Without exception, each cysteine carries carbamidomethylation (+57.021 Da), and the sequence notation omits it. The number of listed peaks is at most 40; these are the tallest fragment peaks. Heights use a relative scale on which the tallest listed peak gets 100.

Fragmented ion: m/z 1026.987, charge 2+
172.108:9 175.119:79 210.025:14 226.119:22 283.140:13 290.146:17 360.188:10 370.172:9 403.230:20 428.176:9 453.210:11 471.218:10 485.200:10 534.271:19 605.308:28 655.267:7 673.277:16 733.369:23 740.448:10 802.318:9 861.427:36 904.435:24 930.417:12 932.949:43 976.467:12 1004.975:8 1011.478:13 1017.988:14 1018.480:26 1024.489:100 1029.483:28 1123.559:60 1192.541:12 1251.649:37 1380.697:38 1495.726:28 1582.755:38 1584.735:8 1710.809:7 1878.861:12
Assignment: TSGPQSDEKVYQQAMLDR, confident
Modifications: none | Theoretical neutral mass: 2051.9582 Da | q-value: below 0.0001 | Species: Leishmania tarentolae | Neutral mass: 2051.959 Da
Annotated peaks:
172.108 9 ?
175.119 79 y1
210.025 14 ?
226.119 22 int. PQ
283.140 13 int. GPQ
290.146 17 y2
360.188 10 ?
370.172 9 int. SGPQ
403.230 20 y3
428.176 9 int. PQSD
453.210 11 b5-H2O
471.218 10 b5
485.200 10 ?
534.271 19 y4
605.308 28 y5
655.267 7 b7-H2O
673.277 16 b7
733.369 23 y6
740.448 10 ?
802.318 9 b8
861.427 36 y7
904.435 24 y15(2+)
930.417 12 b9
932.949 43 y16(2+)
976.467 12 y17(2+)
1004.975 8 ?
1011.478 13 b10-H2O
1017.988 14 precursor-H2O(2+)
1018.480 26 precursor-NH3(2+)
1024.489 100 y8
1029.483 28 b10
1123.559 60 y9
1192.541 12 b11
1251.649 37 y10
1380.697 38 y11
1495.726 28 y12
1582.755 38 y13
1584.735 8 ?
1710.809 7 y14
1878.861 12 b17

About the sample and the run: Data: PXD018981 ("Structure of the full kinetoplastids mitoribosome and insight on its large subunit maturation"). Species listed for the study: Leishmania tarentolae and Trypanosoma cruzi cruzi. Proteolysis was carried out with trypsin. Data were collected with HCD fragmentation on Q Exactive.